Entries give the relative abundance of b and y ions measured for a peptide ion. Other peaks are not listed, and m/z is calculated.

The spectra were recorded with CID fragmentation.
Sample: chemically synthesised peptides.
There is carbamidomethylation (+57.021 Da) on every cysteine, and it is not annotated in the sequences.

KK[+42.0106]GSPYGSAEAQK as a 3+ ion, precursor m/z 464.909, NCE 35
147.113	12	y1
270.661	51	b5++
273.648	7	y5++
275.171	7	y2
299.208	15	b2
317.164	29	y6++
346.208	66	y3
352.192	42	b6++
356.229	4	b3
380.703	46	b7++
424.219	60	b8++
427.206	4	y8++
443.261	34	b4
475.251	65	y4
475.733	18	y9++
519.249	3	y10++
524.259	29	b10++
540.314	17	b5
546.288	48	y5
547.759	12	y11++
559.777	19	b11++
623.807	100	b12++
632.812	29	y12++
633.320	30	y6
690.342	63	y7
703.377	52	b6
760.399	18	b7
847.431	2	b8
853.405	2	y8
918.468	2	b9

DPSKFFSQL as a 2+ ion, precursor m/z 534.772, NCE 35
213.087	7	b2
260.160	6	y2
300.119	3	b3
347.193	15	y3
361.679	2	b6++
385.216	3	y6++
405.195	3	b7++
428.214	15	b4
469.224	100	b8++
477.258	9	y8++
494.261	6	y4
575.282	7	b5
641.329	8	y5
722.351	25	b6
769.424	6	y6
809.383	13	b7
856.456	7	y7
937.441	17	b8

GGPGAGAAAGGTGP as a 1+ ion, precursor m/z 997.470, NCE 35
340.162	8	b5
397.183	12	b6
459.220	8	y6
530.257	12	y7
539.257	23	b8
610.294	62	b9
658.315	15	y9
667.316	27	b10
724.337	27	b11
825.385	100	b12
882.406	81	b13
883.427	4	y12

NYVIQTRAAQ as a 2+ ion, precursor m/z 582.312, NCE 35
218.114	7	y2
278.114	31	b2
289.151	7	y3
377.182	85	b3
443.759	4	y8++
445.252	19	y4
473.759	7	b8++
490.266	30	b4
509.277	14	b9++
525.291	3	y9++
546.299	33	y5
618.325	12	b5
674.358	55	y6
719.372	11	b6
787.442	100	y7
875.473	26	b7
886.510	61	y8
946.510	28	b8
1017.548	83	b9

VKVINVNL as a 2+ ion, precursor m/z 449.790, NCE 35
132.102	3	y1
228.171	23	b2
246.145	42	y2
327.239	7	b3
345.213	18	y3
384.242	24	b7++
400.255	2	y7++
440.323	100	b4
459.256	44	y4
554.366	15	b5
572.340	7	y5
653.434	43	b6
671.409	31	y6
767.477	28	b7
799.504	2	y7

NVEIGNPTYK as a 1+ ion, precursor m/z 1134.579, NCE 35
343.161	11	b3
411.224	5	y3
456.245	10	b4
508.277	100	y4
513.267	2	b5
622.320	16	y5
627.310	11	b6
679.341	82	y6
792.425	97	y7
825.410	9	b8
921.468	37	y8
988.473	27	b9
1020.536	12	y9

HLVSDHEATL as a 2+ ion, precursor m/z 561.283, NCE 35
233.150	13	y2
251.150	47	b2
276.642	17	b5++
304.187	3	y3
343.161	1	y6++
345.172	11	b6++
350.219	8	b3
386.677	1	y7++
409.693	55	b7++
433.229	5	y4
436.211	11	y8++
437.251	4	b4
445.212	80	b8++
495.736	99	b9++
552.278	100	b5
570.288	7	y5
685.315	3	y6
689.337	14	b6
772.347	17	y7
818.379	14	b7
871.416	79	y8
889.416	21	b8
984.500	11	y9

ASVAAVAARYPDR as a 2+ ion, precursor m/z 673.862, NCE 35
258.145	3	b3
329.182	4	b4
387.199	9	y3
389.204	2	y6++
399.235	7	b9++
400.219	5	b5
424.722	4	y7++
474.257	3	y8++
480.767	8	b10++
499.287	4	b6
509.775	6	y9++
529.293	2	b11++
545.294	8	y10++
550.262	22	y4
570.325	3	b7
586.807	2	b12++
594.828	9	y11++
638.344	14	y12++
641.362	8	b8
777.400	1	y6
797.463	16	b9
848.437	3	y7
947.506	2	y8
960.526	13	b10
1018.543	2	y9
1172.606	100	b12

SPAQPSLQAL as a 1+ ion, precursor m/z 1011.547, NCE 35
384.188	6	b4
444.282	1	y4
481.241	2	b5
531.314	1	y5
568.273	4	b6
628.366	100	y6
681.357	20	b7
756.425	13	y7
809.415	35	b8
827.462	5	y8
880.452	42	b9
924.515	2	y9

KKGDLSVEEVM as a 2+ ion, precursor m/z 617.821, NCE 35
249.127	7	y2
257.197	2	b2
378.169	1	y3
429.246	9	b4
493.761	27	b9++
507.212	4	y4
542.330	12	b5
543.295	100	b10++
553.774	1	y10++
606.280	2	y5
629.362	4	b6
693.312	2	y6
728.430	18	b7
806.396	3	y7
857.473	17	b8
978.445	1	y9
986.515	31	b9
1085.584	15	b10
1106.540	3	y10